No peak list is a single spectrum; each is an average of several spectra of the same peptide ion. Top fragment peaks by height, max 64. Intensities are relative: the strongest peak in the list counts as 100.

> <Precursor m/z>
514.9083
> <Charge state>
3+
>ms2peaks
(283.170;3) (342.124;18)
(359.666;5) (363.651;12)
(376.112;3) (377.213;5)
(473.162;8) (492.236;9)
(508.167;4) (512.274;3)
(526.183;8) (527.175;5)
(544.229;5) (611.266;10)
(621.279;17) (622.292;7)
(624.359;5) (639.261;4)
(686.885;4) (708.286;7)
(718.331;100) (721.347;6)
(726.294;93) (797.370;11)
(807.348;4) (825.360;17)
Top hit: SLHGTDDVPEDMVK (good)
Modified residues: none
Calculated mass: 1541.7032 Da
Matched intensity: 88%
Cleavages seen: 6 of 13
Assigned peaks:
342.124,int(PED)
359.666,y6²⁺
363.651,b7²⁺
376.112,int(EDM)
377.213,y3
473.162,int(PEDM)
492.236,y4
611.266,b6
621.279,y5
622.292,y5 isotope
708.286,b7-H2O
718.331,y6
726.294,b7
797.370,a8
807.348,b8-H2O
825.360,b8

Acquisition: The sample was prepared from Zea mays. Ion dissociation was performed by CID.